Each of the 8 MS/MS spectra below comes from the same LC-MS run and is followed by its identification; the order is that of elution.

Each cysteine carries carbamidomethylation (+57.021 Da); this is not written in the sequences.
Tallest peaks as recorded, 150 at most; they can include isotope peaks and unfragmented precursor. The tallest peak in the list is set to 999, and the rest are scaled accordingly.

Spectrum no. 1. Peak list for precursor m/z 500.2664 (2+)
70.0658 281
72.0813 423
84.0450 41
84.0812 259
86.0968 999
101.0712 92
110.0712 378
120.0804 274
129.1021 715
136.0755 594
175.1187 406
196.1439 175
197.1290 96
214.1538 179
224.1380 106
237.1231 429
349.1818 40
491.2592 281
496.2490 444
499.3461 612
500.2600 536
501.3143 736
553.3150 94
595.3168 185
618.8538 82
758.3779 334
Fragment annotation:
  175.1187 y1
  349.1818 y3
  496.2490 y4
  595.3168 y5
  758.3779 y6
  224.1380 b2-H2O
  101.0712 a1
  214.1538 a2
  491.2592 precursor-H2O++
  72.0813 Imm-V
  84.0450 Imm-Q-NH3
  86.0968 Imm-L/I
  120.0804 Imm-F
  136.0755 Imm-Y
Call: QLYVFSSR
Confidence in the match: almost certain, 99%
Precursor mass error: -0.3 ppm
Organism: Pseudomonas putida

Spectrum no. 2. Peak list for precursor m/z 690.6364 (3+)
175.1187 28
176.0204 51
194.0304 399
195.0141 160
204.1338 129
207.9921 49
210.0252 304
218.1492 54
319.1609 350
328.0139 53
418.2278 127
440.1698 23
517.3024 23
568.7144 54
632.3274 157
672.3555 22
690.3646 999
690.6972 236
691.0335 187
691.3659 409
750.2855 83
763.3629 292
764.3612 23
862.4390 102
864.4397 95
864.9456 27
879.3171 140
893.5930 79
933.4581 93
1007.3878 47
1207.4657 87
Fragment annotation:
  204.1338 y2
  750.2855 b6
  879.3171 b7
  440.1698 b7++
  1007.3878 b8
  568.7144 b9++
Call: YHGYDNEQEGVM[Oxidation]DVVNGK
Confidence in the match: highly likely, 90%
Precursor mass error: +3.7 ppm

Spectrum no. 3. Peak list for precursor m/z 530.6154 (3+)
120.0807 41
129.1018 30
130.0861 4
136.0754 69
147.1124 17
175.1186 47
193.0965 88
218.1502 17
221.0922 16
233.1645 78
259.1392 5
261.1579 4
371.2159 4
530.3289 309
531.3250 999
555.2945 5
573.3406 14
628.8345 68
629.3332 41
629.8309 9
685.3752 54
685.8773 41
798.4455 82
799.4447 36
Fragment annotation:
  147.1124 y1
  218.1502 y2
  555.2945 y10++
  628.8345 y11++
  685.3752 y12++
  221.0922 b2
  129.1018 y1-H2O
  130.0861 y1-NH3
  193.0965 a2
  233.1645 int(IF-CO)
  261.1579 int(IF)
  120.0807 Imm-F
  136.0754 Imm-Y
  629.3332 y11++ M+1
  629.8309 y11++ M+2
  685.8773 y12++ M+1
Call: GYIFLRGEYTTAAK
Confidence in the match: highly likely, 90%
Precursor mass error: -0.4 ppm
Organism: Pseudomonas putida

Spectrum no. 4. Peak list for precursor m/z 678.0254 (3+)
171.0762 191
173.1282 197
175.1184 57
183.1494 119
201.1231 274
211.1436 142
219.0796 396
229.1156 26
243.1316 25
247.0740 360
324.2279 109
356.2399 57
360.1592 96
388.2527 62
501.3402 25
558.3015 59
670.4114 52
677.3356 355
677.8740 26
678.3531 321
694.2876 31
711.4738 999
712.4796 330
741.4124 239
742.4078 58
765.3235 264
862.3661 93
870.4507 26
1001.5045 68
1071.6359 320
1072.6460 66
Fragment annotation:
  388.2527 y3
  501.3402 y4
  711.4738 y6
  356.2399 y6++
  1071.6359 y10
  247.0740 b2
  360.1592 b3
  862.3661 b8
  219.0796 a2
  173.1282 int(TV-CO)
  183.1494 int(PL-CO)
  201.1231 int(TV)
  211.1436 int(PL)
  243.1316 int(LE)
  324.2279 int(PLL)
  712.4796 y6 M+1
  1072.6460 y10 M+1
Call: DMLETGNTVSSSVPLLLQK
Confidence in the match: highly likely, 90%
Precursor mass error: -0.7 ppm
Organism: Pseudomonas putida

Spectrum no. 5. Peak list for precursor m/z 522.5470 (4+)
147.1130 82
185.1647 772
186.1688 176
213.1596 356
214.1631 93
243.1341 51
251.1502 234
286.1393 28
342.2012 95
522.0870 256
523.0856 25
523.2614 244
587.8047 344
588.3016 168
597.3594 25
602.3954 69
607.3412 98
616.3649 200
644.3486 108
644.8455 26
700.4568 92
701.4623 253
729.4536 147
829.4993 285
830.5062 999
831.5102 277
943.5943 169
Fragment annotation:
  147.1130 y1
  616.3649 y6
  729.4536 y7
  251.1502 b2
  587.8047 b10++
  644.3486 b11++
  286.1393 int(LGD)
  342.2012 int(DLL)
  588.3016 b10++ M+1
  644.8455 b11++ M+1
Call: LHVEAPYHLNLALGDLLAK
Confidence in the match: highly likely, 90%
Precursor mass error: +0.7 ppm
Organism: Pseudomonas putida

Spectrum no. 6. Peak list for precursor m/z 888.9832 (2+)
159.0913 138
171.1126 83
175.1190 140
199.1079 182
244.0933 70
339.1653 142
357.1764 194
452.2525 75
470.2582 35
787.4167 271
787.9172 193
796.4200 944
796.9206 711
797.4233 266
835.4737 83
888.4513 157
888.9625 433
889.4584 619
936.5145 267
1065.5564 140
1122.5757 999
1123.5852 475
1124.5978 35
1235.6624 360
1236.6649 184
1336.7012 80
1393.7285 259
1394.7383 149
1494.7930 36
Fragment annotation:
  175.1190 y1
  835.4737 y7
  936.5145 y8
  1065.5564 y9
  1122.5757 y10
  1235.6624 y11
  1336.7012 y12
  1393.7285 y13
  796.4200 y15++
  787.4167 y15-H2O++
  171.1126 int(LG)
  199.1079 int(PT)
  357.1764 int(PTGT)
  470.2582 int(PTGTL)
  787.9172 y15-H2O++ M+1
  796.9206 y15++ M+1
  797.4233 y15++ M+2
  1123.5852 y10 M+1
  1124.5978 y10 M+2
  1236.6649 y11 M+1
  1394.7383 y13 M+1
Call: LAPTGTLGETYAALLER picked at isotope +1
Confidence in the match: highly likely, 90%

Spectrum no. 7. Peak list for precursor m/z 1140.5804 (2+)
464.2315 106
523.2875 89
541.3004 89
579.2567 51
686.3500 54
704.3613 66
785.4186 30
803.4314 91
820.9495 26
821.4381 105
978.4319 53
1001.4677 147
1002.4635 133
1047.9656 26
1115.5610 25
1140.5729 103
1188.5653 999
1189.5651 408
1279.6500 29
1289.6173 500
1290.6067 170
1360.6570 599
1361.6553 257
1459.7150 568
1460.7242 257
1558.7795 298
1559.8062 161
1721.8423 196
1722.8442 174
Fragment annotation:
  464.2315 y4
  579.2567 y5
  978.4319 y9
  1188.5653 y11
  1289.6173 y12
  1360.6570 y13
  1459.7150 y14
  1558.7795 y15
  1721.8423 y16
  821.4381 b8
  541.3004 b6-H2O
  704.3613 b7-H2O
  803.4314 b8-H2O
  1140.5729 precursor++
  1189.5651 y11 M+1
  1361.6553 y13 M+1
  1460.7242 y14 M+1
  1722.8442 y16 M+1
Call: STVGTLYVVATPIGNLDDMSAR
Confidence in the match: highly likely, 90%
Precursor mass error: -0.2 ppm
Organism: Pseudomonas putida

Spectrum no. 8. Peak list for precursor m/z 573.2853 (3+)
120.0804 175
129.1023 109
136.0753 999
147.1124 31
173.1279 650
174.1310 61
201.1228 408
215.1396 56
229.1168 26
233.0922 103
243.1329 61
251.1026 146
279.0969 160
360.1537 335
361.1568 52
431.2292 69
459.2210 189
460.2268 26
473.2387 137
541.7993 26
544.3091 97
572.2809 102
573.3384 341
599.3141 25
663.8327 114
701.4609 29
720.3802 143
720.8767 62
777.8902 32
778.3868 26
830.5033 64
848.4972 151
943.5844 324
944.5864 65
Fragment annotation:
  147.1124 y1
  848.4972 y7
  541.7993 y9++
  599.3141 y10++
  663.8327 y11++
  720.3802 y12++
  777.8902 y13++
  279.0969 b2
  129.1023 y1-H2O
  251.1026 a2
  201.1228 int(DI-CO)
  215.1396 int(IE-CO)
  229.1168 int(DI)
  243.1329 int(IE)
  120.0804 Imm-F
  136.0753 Imm-Y
  720.8767 y12++ M+1
  778.3868 y13++ M+1
Call: YDIEDSFGIDRLFK
Confidence in the match: almost certain, 99%
Precursor mass error: -1.1 ppm
Organism: Pseudomonas putida

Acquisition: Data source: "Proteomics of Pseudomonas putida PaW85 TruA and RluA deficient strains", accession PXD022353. Sample species: Pseudomonas putida KT2440. Proteins were proteolysed with trypsin. MS/MS acquired on LTQ Orbitrap XL.